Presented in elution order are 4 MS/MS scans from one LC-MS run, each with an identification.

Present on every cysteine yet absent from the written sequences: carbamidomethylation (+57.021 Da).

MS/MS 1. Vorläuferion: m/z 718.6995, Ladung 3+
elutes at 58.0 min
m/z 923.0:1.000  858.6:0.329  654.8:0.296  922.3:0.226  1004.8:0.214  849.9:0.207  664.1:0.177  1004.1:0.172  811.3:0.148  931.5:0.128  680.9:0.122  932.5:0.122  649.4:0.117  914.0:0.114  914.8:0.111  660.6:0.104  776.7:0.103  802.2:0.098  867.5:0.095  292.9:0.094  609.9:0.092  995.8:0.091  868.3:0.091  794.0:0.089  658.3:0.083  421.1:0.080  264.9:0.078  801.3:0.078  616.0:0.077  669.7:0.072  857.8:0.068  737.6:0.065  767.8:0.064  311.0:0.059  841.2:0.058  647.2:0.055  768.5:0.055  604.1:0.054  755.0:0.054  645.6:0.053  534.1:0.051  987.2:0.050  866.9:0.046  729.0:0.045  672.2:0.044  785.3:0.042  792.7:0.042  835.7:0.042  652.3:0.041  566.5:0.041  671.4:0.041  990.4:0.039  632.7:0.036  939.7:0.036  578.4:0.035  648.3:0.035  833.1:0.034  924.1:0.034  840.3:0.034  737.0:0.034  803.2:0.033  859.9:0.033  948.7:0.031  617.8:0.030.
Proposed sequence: YEQLIAKNRKDIENQYE, probability 0.99
Modifications: none; Elemental formula: C94H148N26O32; Explained intensity: 40%; Backbone bonds with an ion: 9 of 16; Protein's organism: Homo sapiens; Order not shown by the fragments: Y1-E2, A6-K7, N8-I12, E13-N14
Assignments:
* 311.0 = y2
* 654.8 = y10++
* 811.3 = y13++
* 867.5 = y14++
* 931.5 = y15++
* 421.1 = b3
* 534.1 = b4
* 647.2 = b5
* 737.0 = b12++
* 858.6 = b14++
* 923.0 = b15++
* 1004.1 = b16++
* 995.8 = y16++ or b16-NH3++

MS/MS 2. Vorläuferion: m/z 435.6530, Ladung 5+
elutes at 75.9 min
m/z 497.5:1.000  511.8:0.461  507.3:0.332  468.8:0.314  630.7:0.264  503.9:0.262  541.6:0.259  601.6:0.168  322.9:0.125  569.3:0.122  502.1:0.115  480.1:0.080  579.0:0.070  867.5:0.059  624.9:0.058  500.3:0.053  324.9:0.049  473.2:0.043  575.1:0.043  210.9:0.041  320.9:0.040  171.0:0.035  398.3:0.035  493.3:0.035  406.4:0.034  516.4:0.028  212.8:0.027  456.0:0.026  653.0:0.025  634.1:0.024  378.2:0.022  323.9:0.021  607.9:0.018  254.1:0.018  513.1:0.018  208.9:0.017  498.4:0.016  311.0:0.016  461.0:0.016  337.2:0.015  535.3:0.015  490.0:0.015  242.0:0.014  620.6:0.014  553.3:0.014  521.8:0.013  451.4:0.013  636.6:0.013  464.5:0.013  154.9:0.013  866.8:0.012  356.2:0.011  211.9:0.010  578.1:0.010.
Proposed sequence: IGPSPTLAGMAKRTLKLKYE, probability 0.95
Modifications: none; Elemental formula: C98H168N26O27S; Explained intensity: 15%; Backbone bonds with an ion: 5 of 19; Protein's organism: Schizosaccharomyces pombe; Order not shown by the fragments: I1-G2, P3-P5, G9-E20
Assignments:
* 480.1 = y12+++
* 503.9 = y13+++
* 541.6 = y14+++
* 575.1 = y15+++
* 171.0 = b2

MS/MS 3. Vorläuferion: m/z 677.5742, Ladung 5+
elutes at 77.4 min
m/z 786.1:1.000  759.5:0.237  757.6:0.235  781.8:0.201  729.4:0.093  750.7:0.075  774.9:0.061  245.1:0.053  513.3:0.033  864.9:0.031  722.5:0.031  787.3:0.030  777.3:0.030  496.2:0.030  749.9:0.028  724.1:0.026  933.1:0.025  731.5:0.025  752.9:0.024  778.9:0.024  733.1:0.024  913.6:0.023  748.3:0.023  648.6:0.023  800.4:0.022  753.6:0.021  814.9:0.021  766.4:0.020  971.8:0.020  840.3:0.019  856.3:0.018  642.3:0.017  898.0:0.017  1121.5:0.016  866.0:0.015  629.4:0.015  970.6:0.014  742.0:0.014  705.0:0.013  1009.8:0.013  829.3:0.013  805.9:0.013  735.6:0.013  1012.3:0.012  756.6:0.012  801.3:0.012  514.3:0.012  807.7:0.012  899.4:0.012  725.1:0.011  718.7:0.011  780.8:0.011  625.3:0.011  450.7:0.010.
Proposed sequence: GTRTTPSVVAFTKDGERLVGVSAKRQAVINPE, probability 0.90
Modifications: none; Elemental formula: C146H247N45O47; Explained intensity: 4%; Backbone bonds with an ion: 3 of 31; Protein's organism: Schizosaccharomyces pombe; Order not shown by the fragments: G1-V8, V9-D14, G15-N30, P31-E32
Assignments:
* 245.1 = y2
* 800.4 = b8
* 731.5 = b14++
* 801.3 = b8 isotope

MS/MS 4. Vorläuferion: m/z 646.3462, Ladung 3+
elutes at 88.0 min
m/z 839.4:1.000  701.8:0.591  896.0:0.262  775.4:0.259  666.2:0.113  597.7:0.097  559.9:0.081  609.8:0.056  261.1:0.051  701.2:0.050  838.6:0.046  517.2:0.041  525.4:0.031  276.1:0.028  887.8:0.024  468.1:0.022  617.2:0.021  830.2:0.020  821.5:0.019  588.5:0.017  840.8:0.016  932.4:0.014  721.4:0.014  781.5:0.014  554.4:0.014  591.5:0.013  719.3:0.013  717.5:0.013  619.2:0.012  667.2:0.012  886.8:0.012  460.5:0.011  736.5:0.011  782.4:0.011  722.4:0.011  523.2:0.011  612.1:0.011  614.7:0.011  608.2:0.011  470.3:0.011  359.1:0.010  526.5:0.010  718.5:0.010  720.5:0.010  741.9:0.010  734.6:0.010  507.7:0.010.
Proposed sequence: DERIRHIEPALAFQLE, probability 0.90
Modifications: none; Elemental formula: C86H137N25O26; Explained intensity: 71%; Backbone bonds with an ion: 6 of 15; Protein's organism: Schizosaccharomyces pombe; Order not shown by the fragments: D1-E8, P9-L11
Assignments:
* 261.1 = y2
* 525.4 = b8++
* 666.2 = b11++
* 701.8 = b12++
* 468.1 = b12+++
* 775.4 = b13++
* 839.4 = b14++
* 559.9 = b14+++
* 597.7 = b15+++

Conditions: Source species: Schizosaccharomyces pombe OY26. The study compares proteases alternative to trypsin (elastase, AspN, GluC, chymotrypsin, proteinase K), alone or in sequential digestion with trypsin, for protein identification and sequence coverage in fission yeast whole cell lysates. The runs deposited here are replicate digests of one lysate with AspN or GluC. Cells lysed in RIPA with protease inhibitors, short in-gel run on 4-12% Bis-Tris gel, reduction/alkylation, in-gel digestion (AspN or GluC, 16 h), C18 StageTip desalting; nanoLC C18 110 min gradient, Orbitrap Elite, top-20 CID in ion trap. Experimental condition: strain: oy26; material: whole cell lysate; extract: in-gel digest with GluC. Digest: Glu-C. Note that the data were acquired on LTQ Orbitrap Elite with CID fragmentation. Fragment m/z values are accurate only to about 0.5.